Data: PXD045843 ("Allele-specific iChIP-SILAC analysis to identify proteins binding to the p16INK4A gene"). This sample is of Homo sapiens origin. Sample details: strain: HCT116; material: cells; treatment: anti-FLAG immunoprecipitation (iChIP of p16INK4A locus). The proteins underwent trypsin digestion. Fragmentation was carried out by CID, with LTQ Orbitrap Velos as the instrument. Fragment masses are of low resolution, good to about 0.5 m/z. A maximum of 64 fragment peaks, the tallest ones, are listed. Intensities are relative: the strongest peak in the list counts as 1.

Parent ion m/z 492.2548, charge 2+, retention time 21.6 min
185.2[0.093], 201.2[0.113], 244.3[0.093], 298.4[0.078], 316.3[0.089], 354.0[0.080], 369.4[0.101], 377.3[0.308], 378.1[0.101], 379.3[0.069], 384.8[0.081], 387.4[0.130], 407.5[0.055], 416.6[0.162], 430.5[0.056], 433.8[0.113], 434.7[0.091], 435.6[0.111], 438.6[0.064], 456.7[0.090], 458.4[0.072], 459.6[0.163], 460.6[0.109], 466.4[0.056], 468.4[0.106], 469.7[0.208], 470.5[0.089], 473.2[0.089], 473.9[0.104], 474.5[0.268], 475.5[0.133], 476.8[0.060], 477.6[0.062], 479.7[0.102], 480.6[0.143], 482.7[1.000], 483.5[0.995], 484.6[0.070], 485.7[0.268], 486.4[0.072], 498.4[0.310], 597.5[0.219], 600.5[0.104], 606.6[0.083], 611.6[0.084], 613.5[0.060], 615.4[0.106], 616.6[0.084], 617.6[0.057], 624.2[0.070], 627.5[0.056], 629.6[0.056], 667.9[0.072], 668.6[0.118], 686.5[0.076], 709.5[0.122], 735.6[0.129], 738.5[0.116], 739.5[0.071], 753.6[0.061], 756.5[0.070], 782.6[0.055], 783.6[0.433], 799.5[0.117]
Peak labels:
| m/z | ion |
|---|---|
| 185.2 | y1 +R(+10.01) |
| 298.4 | y2 +I |
| 369.4 | y3 +A |
| 498.4 | y4 +E |
| 597.5 | y5 +V |
| 668.6 | y6 +A |
| 783.6 | y7 +D |
| 201.2 | b2 +AE |
| 316.3 | b3 +D |
| 387.4 | b4 +A |
| 615.4 | b6 +VE |
| 686.5 | b7 +A |
| 799.5 | b8 +I |
| 468.4 | b5-H2O |
| 458.4 | a5 |
Top candidate: AEDAVEAIR(+10.01)
Assignment confidence: confident
Mods: a heavy SILAC label on R9
Formula: C34[13C]6H68N8[15N]4O16
Bond coverage: 7 of 8